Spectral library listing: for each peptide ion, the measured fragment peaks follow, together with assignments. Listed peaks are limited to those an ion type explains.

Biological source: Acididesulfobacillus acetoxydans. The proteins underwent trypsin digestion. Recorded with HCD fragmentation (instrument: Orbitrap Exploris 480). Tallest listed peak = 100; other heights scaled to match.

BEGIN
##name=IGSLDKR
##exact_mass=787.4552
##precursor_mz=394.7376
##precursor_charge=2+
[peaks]
- 112.087 | 1 <Imm-R-NH3>
- 143.118 | 5 <a2>
- 145.062 | 2 <internal GS>
- 171.114 | 12 <b2>
- 173.130 | 3 <internal SL-CO>
- 175.120 | 12 <y1>
- 201.125 | 2 <internal SL>
- 240.135 | 3 <b3-H2O>
- 258.147 | 3 <b3>
- 266.165 | 4 <y4(2+)>
- 300.679 | 4 <y5-H2O(2+)>
- 303.216 | 35 <y2>
- 309.684 | 13 <y5(2+)>
- 329.190 | 4 <y6-H2O(2+)>
- 338.195 | 29 <y6(2+)>
- 373.174 | 3 <internal GSLD>
- 385.731 | 8 <parent-H2O(2+)>
- 418.243 | 10 <y3>
- 468.249 | 1 <b5-H2O>
- 486.260 | 2 <b5>
- 531.328 | 7 <y4>
- 618.360 | 24 <y5>
- 657.370 | 7 <y6-H2O>
- 658.360 | 4 <y6-NH3>
- 675.382 | 100 <y6>
END
Conf.: 99%

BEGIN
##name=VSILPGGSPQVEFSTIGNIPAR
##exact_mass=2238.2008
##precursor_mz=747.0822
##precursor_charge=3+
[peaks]
- 101.072 | 19 <Imm-Q>
- 102.056 | 23 <Imm-E>
- 120.081 | 50 <Imm-F>
- 175.120 | 36 <y1>
- 246.157 | 39 <y2>
- 282.182 | 68 <b3-H2O>
- 300.195 | 28 <b3>
- 343.211 | 39 <y3>
- 413.280 | 20 <b4>
- 570.345 | 22 <y5>
- 627.363 | 100 <y6>
- 740.437 | 33 <y7>
- 741.398 | 18 <parent-NH3(3+)>
- 841.492 | 21 <y8>
- 913.970 | 52 <y18(2+)>
- 928.531 | 30 <y9>
- 1075.596 | 16 <y10>
- 1164.629 | 16 <b12>
END
Conf.: 99%

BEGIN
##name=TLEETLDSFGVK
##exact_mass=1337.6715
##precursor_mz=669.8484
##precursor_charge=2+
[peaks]
- 102.056 | 12 <Imm-E>
- 120.082 | 17 <Imm-F>
- 129.103 | 31 <y1-H2O>
- 130.087 | 5 <y1-NH3>
- 147.114 | 8 <y1>
- 187.145 | 100 <a2>
- 215.140 | 35 <b2>
- 303.206 | 7 <y3>
- 344.189 | 5 <b3>
- 450.276 | 5 <y4>
- 537.308 | 12 <y5>
- 652.332 | 10 <y6>
- 661.345 | 6 <parent-NH3(2+)>
- 765.415 | 6 <y7>
- 848.459 | 11 <y8-H2O>
- 866.464 | 11 <y8>
- 995.506 | 12 <y9>
- 1124.556 | 23 <y10>
END
Conf.: 99%

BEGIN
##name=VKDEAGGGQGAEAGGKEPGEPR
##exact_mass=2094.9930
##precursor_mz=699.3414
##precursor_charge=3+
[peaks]
- 175.120 | 4 <y1>
- 228.172 | 27 <b2>
- 245.079 | 6 <internal DE>
- 272.173 | 75 <y2>
- 316.115 | 5 <internal DEA>
- 325.193 | 5 <b3-H2O>
- 343.200 | 14 <b3>
- 444.214 | 6 <internal KDEA>
- 463.742 | 9 <y9(2+)>
- 499.261 | 18 <y10(2+)>
- 543.278 | 11 <b5>
- 550.256 | 5 <b12(2+)>
- 555.292 | 70 <y5>
- 563.784 | 6 <y11(2+)>
- 600.294 | 4 <b6>
- 627.811 | 5 <y13(2+)>
- 666.320 | 55 <y6-H2O>
- 684.334 | 24 <y6>
- 693.338 | 10 <parent-H2O(3+)>
- 720.347 | 9 <y15(2+)>
- 748.858 | 22 <y16(2+)>
- 771.373 | 13 <b17(2+)>
- 771.870 | 15 <b17(2+) iso1>
- 777.373 | 57 <y17(2+)>
- 804.389 | 4 <y18-NH3(2+)>
- 812.891 | 54 <y18(2+)>
- 814.410 | 4 <a9>
- 842.414 | 4 <b9>
- 868.906 | 8 <y19-NH3(2+)>
- 869.447 | 8 <y8>
- 877.415 | 28 <y19(2+)>
- 899.423 | 6 <b10>
- 912.924 | 12 <b20(2+)>
- 925.924 | 6 <y20-H2O(2+)>
- 926.466 | 32 <y9>
- 934.928 | 100 <y20(2+)>
- 997.513 | 23 <y10>
- 1099.501 | 9 <b12>
- 1126.552 | 9 <y11>
- 1254.606 | 13 <y13>
- 1284.580 | 7 <b15>
END
Conf.: 99%